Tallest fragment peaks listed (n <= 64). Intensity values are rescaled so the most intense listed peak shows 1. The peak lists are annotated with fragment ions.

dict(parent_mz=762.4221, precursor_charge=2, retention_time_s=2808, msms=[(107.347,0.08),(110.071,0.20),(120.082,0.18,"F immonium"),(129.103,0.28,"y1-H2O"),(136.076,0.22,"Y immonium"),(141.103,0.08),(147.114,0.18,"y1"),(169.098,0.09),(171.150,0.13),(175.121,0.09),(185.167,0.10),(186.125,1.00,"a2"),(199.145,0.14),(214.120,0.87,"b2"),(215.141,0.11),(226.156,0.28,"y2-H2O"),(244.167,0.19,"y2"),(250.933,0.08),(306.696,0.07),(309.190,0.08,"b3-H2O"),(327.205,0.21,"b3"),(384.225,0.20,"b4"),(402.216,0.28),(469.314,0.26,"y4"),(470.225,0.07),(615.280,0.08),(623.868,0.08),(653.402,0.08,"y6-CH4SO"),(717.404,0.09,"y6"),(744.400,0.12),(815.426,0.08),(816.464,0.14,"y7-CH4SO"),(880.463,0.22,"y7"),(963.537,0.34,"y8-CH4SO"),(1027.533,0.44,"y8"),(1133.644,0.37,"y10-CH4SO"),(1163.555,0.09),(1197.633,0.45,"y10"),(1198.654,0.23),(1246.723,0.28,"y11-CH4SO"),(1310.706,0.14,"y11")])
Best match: NVIGIFYTM[Oxidation]PKPK 99%
Modified residues: oxidation on M9
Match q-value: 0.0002
Protein match: Mitochondrial import inner membrane translocase subunit TIM54 (TIM54, P47045)
Location: 210-222
Taxon: Saccharomyces cerevisiae
Residues whose order the peaks leave open: N1-V2, T8-M9, P10-K11

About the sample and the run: Sample from Saccharomyces cerevisiae. Conditions of this sample: material: mitochondria; genotype: fmp40 deletion; method: Orbitrap Exploris 480, DDA positive mode. Enzyme used for proteolysis: trypsin. The fragmentation method was HCD.